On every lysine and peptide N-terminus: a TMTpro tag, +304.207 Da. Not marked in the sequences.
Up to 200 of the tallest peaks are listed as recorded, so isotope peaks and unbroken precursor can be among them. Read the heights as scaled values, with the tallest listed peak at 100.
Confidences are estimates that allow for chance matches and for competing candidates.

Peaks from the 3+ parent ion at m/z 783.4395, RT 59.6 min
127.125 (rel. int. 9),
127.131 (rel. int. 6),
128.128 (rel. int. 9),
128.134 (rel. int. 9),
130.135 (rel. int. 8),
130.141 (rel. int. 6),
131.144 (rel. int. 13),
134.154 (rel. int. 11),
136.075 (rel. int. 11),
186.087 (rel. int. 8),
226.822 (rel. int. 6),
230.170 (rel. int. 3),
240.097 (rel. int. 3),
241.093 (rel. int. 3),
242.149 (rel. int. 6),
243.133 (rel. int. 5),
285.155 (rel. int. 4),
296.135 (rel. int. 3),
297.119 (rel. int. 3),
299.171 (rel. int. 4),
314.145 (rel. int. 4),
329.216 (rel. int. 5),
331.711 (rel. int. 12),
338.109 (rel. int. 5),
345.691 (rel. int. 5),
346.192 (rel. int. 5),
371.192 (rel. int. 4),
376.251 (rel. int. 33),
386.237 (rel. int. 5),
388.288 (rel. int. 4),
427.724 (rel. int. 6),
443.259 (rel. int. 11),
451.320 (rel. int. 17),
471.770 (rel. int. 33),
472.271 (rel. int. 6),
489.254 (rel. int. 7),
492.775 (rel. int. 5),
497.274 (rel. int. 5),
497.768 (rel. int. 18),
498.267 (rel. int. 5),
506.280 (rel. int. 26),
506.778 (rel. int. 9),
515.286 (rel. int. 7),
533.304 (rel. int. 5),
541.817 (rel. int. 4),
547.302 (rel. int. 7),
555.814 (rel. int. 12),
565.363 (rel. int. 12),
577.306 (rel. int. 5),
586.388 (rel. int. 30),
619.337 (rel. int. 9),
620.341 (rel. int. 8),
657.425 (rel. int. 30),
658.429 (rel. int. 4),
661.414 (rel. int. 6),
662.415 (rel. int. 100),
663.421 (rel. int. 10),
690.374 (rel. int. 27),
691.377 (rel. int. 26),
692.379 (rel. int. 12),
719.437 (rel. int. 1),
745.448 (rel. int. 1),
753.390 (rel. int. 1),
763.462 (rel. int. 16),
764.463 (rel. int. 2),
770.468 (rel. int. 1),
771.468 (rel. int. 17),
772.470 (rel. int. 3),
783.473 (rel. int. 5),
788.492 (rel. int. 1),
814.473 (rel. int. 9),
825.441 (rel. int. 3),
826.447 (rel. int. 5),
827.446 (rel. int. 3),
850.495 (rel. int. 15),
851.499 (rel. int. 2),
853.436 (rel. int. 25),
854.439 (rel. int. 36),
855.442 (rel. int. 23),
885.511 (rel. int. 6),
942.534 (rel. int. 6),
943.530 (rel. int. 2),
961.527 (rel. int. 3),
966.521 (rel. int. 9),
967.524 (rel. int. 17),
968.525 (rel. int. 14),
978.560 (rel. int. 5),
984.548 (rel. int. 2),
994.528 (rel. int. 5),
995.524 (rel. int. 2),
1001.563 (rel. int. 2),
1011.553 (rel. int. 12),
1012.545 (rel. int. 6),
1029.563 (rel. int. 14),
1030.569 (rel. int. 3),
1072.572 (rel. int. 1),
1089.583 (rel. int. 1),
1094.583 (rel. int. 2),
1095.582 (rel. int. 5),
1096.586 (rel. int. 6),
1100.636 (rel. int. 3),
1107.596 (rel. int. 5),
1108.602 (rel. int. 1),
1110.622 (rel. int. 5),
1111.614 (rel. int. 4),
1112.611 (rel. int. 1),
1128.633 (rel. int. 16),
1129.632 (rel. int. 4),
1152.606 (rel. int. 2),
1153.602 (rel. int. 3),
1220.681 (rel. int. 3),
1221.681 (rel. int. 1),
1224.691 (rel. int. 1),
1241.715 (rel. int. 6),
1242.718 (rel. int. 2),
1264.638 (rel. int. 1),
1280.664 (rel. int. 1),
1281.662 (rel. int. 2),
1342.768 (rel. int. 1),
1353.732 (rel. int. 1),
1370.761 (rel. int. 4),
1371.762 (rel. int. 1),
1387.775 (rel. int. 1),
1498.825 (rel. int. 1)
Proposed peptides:
#1 APLANNGSVLEQSTPNK (0.99)
Calculated mass: 2347.2993 Da | Mass error: -1.1 ppm | Explained intensity: 49% | Cleavages seen: 15 of 16 | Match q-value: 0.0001 | Precursor neutral mass: 2347.297 Da | Stretches of unproven order: P2-L3
Annotation:
127.125  reporter ion
127.131  reporter ion
128.128  reporter ion
128.134  reporter ion
130.135  reporter ion
130.141  reporter ion
131.144  reporter ion
134.154  reporter ion
186.087  AN internal
243.133  LE internal
299.171  LAN internal
331.711  y3²⁺
371.192  LEQ internal
376.251  b1
451.320  y1
565.363  y2
586.388  b3
657.425  b4
658.429  b4 isotope
662.415  y3
663.421  y3 isotope
745.448  y4-H2O
763.462  y4
764.463  y4 isotope
771.468  b5
772.470  b5 isotope
850.495  y5
851.499  y5 isotope
885.511  b6
942.534  b7
943.530  b7 isotope
961.527  y6-NH3
978.560  y6
1001.563  a8
1011.553  b8-H2O
1029.563  b8
1030.569  b8 isotope
1089.583  y7-H2O
1100.636  a9
1107.596  y7
1108.602  y7 isotope
1110.622  b9-H2O
1128.633  b9
1129.632  b9 isotope
1220.681  y8
1221.681  y8 isotope
1224.691  b10-NH3
1241.715  b10
1242.718  b10 isotope
1342.768  a11
1353.732  b11-NH3
1370.761  b11
1371.762  b11 isotope
1498.825  b12

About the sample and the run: Digestion of the proteins employed trypsin. Source instrument: Orbitrap Fusion Lumos.